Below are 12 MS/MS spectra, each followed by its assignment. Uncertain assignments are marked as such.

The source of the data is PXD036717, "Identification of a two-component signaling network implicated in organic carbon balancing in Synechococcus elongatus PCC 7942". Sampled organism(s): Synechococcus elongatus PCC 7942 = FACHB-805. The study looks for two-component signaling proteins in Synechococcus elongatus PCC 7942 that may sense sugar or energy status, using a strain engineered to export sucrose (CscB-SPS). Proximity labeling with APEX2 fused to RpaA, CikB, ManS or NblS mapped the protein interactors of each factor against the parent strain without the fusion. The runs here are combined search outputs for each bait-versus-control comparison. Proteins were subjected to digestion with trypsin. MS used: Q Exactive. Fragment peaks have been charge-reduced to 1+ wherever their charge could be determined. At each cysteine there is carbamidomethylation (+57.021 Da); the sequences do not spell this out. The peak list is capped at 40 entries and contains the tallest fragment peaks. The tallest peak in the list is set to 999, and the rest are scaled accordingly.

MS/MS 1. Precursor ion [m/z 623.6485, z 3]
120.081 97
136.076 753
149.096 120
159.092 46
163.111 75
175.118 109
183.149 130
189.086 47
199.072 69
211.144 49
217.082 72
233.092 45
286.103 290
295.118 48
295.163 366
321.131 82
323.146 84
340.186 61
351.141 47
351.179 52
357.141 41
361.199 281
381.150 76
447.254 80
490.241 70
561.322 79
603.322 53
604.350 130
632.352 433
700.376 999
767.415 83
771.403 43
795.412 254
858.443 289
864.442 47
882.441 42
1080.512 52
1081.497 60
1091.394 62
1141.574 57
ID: RLGFSAYSESAPLEWR
Confidence: high, 99%
Ion assignments: 175.118 (y1), 361.199 (y2), 490.241 (y3), 603.322 (y4), 700.376 (y5), 771.403 (y6), 858.443 (y7), 561.322 (b5), 632.352 (b6), 795.412 (b7), 882.441 (b8), 864.442 (b8-H2O), 1080.512 (b10-H2O), 1081.497 (b10-NH3), 767.415 (a7), 183.149 (int. PL-CO), 189.086 (int. SE-CO), 199.072 (int. SE-H2O), 211.144 (int. PL), 217.082 (int. SE), 340.186 (int. PLE), 120.081 (imm F), 136.076 (imm Y), 159.092 (imm W)

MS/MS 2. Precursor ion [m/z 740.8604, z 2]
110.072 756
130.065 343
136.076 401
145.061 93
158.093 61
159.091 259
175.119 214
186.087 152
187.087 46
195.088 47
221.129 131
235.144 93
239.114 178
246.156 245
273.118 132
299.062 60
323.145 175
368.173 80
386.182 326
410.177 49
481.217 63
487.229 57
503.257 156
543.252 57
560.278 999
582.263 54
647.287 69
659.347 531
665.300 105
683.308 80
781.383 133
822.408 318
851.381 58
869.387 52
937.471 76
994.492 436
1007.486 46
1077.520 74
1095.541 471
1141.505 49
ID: TFHTGGVFTGETAR
Confidence: fairly high, 90%
Ion assignments: 175.119 (y1), 246.156 (y2), 781.383 (y7), 937.471 (y9), 994.492 (y10), 1095.541 (y11), 386.182 (b3), 487.229 (b4), 158.093 (y1-NH3), 368.173 (b3-H2O), 221.129 (a2), 110.072 (imm H)

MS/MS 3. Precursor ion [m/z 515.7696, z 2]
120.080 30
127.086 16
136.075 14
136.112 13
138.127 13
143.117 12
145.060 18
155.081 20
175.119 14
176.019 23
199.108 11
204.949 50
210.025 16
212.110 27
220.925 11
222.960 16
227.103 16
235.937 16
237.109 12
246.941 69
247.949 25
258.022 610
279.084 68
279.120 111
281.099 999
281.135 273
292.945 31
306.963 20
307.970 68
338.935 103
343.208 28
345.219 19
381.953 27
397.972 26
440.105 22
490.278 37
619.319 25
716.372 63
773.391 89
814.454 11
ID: SGLGPEFAPR
Confidence: fairly high, 90%
Ion assignments: 175.119 (y1), 343.208 (y3), 490.278 (y4), 619.319 (y5), 716.372 (y6), 773.391 (y7), 145.060 (b2), 120.080 (imm F)

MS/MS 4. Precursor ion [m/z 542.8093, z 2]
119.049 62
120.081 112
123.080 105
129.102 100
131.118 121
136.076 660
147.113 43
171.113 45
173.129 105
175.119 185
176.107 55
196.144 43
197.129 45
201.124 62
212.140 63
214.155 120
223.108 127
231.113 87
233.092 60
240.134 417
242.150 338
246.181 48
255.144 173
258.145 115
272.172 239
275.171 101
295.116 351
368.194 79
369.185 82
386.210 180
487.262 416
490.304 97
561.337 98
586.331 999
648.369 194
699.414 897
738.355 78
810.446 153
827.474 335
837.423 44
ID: GSLQIVTNPR
Confidence: high, 99%
Ion assignments: 175.119 (y1), 272.172 (y2), 487.262 (y4), 586.331 (y5), 827.474 (y7), 258.145 (b3), 255.144 (y2-NH3), 369.185 (y3-NH3), 810.446 (y7-NH3), 240.134 (b3-H2O), 368.194 (b4-H2O), 173.129 (int. SL-CO), 201.124 (int. SL), 214.155 (int. LQ-CO), 242.150 (int. LQ)

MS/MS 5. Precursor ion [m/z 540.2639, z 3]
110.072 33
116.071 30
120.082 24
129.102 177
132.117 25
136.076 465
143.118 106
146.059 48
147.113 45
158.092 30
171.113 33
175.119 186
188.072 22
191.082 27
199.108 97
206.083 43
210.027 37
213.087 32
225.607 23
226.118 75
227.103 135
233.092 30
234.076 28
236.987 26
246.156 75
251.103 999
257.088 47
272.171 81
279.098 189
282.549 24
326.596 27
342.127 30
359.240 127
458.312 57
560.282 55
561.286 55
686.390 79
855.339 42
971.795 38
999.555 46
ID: DYDPEANKNNVLAR
Confidence: high, 99%
Ion assignments: 175.119 (y1), 246.156 (y2), 359.240 (y3), 458.312 (y4), 686.390 (y6), 999.555 (y9), 279.098 (b2), 158.092 (y1-NH3), 251.103 (a2), 199.108 (int. PE-CO), 213.087 (int. DP), 227.103 (int. PE), 342.127 (int. DPE), 136.076 (imm Y)

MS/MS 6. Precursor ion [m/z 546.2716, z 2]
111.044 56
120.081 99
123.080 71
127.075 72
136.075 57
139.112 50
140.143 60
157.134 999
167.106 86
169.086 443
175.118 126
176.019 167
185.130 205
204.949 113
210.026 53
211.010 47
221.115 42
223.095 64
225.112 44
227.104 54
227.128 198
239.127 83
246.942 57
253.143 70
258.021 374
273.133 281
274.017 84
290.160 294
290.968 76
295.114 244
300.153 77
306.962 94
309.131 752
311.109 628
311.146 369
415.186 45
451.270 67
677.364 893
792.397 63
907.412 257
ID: ALDDPEYIR
Confidence: high, 99%
Ion assignments: 175.118 (y1), 451.270 (y3), 677.364 (y5), 792.397 (y6), 907.412 (y7), 185.130 (b2), 300.153 (b3), 415.186 (b4), 157.134 (a2), 136.075 (imm Y)

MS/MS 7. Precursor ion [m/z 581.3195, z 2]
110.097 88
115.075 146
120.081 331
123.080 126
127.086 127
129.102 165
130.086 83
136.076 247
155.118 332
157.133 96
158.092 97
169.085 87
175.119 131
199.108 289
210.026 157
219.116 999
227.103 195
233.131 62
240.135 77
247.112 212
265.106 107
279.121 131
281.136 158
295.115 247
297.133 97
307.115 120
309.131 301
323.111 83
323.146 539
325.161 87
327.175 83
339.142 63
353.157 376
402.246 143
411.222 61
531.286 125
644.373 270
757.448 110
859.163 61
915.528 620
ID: M(ox)VGTLLEVAGR
Confidence: high, 99%
Ion assignments: 175.119 (y1), 402.246 (y4), 531.286 (y5), 644.373 (y6), 915.528 (y9), 247.112 (b2), 158.092 (y1-NH3), 240.135 (b3-CH4SO), 219.116 (a2)

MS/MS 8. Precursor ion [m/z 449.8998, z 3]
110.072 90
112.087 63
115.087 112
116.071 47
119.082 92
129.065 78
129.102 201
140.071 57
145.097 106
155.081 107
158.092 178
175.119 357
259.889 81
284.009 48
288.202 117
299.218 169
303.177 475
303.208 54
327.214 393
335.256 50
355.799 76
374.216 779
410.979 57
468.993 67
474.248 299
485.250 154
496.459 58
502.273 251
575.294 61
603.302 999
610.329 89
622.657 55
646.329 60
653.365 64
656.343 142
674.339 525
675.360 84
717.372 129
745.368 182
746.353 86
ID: RAVM(ox)EAATQAGAR
Confidence: high, 99%
Ion assignments: 175.119 (y1), 303.177 (y3), 374.216 (y4), 502.273 (y5), 327.214 (b3), 474.248 (b4), 603.302 (b5), 674.339 (b6), 745.368 (b7), 158.092 (y1-NH3), 485.250 (y5-NH3), 656.343 (y7-H2O), 610.329 (b6-CH4SO), 299.218 (a3), 575.294 (a5), 717.372 (a7), 129.065 (int. AG), 112.087 (imm R-NH3)

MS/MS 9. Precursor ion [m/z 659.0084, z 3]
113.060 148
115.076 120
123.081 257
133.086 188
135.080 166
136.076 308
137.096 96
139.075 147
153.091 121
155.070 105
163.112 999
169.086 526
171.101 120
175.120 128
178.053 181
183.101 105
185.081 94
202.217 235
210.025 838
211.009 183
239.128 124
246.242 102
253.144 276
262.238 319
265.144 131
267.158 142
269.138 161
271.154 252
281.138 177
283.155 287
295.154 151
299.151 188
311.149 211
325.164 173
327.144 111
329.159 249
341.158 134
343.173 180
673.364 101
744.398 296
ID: VDADAALLGEYIAQQLER
Confidence: low, 60%
Next best: anything else (low, 40%)
Ion assignments: 175.120 (y1), 673.364 (y5), 744.398 (y6), 136.076 (imm Y)

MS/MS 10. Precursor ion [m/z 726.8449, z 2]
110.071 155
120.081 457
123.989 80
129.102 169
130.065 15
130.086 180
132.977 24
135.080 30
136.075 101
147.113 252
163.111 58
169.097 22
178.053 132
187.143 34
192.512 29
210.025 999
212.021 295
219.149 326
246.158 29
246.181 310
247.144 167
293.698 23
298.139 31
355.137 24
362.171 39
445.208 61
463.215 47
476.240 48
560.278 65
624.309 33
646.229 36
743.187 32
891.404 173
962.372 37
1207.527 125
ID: FVDTVHMFDDVK
Confidence: high, 99%
Ion assignments: 147.113 (y1), 246.181 (y2), 476.240 (y4), 891.404 (y7), 247.144 (b2), 362.171 (b3), 463.215 (b4), 129.102 (y1-H2O), 130.086 (y1-NH3), 445.208 (b4-H2O), 219.149 (a2), 110.071 (imm H), 120.081 (imm F)

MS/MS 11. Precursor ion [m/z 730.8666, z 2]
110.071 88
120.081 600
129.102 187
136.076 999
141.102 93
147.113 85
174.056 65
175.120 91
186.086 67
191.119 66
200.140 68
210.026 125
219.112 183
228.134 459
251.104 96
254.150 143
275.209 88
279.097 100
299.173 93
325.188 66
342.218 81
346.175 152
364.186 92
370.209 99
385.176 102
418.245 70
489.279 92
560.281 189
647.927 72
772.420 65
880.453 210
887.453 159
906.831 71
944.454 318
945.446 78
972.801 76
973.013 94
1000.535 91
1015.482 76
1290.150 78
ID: GGLFAAPDFYM(ox)KK
Confidence: fairly high, 90%
Ion assignments: 147.113 (y1), 275.209 (y2), 944.454 (y7), 1015.482 (y8), 228.134 (b3), 129.102 (y1-H2O), 880.453 (y7-CH4SO), 200.140 (a3), 191.119 (int. FA-CO), 219.112 (int. FA), 120.081 (imm F), 136.076 (imm Y)

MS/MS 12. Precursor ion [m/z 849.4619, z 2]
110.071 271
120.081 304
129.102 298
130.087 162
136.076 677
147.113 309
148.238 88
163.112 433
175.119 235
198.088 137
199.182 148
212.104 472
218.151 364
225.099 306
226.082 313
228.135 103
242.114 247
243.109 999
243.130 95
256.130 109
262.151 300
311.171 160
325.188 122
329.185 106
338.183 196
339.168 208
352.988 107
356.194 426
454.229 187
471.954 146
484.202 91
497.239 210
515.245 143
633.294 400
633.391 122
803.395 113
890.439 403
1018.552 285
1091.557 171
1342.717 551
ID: QNLPNLEGSSIDIVAK
Confidence: fairly high, 90%
Ion assignments: 147.113 (y1), 218.151 (y2), 1018.552 (y10), 1342.717 (y13), 243.109 (b2), 356.194 (b3), 129.102 (y1-H2O), 130.087 (y1-NH3), 225.099 (b2-H2O), 226.082 (b2-NH3), 338.183 (b3-H2O), 339.168 (b3-NH3), 325.188 (int. NLP), 454.229 (int. PNLE)